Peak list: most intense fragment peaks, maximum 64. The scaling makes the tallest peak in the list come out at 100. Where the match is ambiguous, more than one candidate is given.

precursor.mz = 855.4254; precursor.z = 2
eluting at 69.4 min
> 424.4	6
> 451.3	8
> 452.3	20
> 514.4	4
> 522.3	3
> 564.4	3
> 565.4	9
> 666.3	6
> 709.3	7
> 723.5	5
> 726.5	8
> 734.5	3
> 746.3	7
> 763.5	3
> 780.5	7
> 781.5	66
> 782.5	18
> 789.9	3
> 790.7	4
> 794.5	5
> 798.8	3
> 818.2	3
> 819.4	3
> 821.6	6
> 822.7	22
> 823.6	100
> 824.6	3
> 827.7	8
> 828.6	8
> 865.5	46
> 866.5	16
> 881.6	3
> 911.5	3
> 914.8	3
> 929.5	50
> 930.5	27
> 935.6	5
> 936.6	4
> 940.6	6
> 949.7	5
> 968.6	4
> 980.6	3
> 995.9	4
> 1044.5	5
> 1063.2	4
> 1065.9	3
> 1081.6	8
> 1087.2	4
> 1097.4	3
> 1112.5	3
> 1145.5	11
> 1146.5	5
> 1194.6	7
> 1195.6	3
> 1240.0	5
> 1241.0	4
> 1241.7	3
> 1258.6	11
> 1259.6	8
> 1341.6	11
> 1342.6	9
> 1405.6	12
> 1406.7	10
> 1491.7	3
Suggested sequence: [iTRAQ8plex]-FITDPAYFM[Oxidation]ER [99%]
PTMs: an iTRAQ 8-plex tag on the N-terminus and oxidation on M9
Error: -4.4 ppm
Bond coverage: 7 of 10
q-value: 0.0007
Protein: Huntingtin-associated protein 1 (Hap1, P54256)
Protein positions: 441-451
Residues whose order the peaks leave open: P5-A6, M9-R11
Fragment ions: 424.4 a1, 451.3 y3, 452.3 b1, 565.4 b2, 666.3 b3, 763.5 b4-H2O, 781.5 b4, 782.5 b4 13C, 911.5 y7-H2O, 929.5 y7, 930.5 y7 13C, 949.7 b6, 1044.5 y8, 1112.5 b7, 1145.5 y9, 1146.5 y9 13C, 1241.7 b8-H2O, 1258.6 y10

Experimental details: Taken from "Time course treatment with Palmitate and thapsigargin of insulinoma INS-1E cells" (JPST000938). In terms of species, the sample is from Rattus rattus. Sample conditions: material: INS-1E insulinoma cells; strain: INS-1E. Digested with trypsin. Mass spectrometer: LTQ Orbitrap Velos. Fragmentation method: CID. Expect fragment mass errors of up to 0.5 m/z.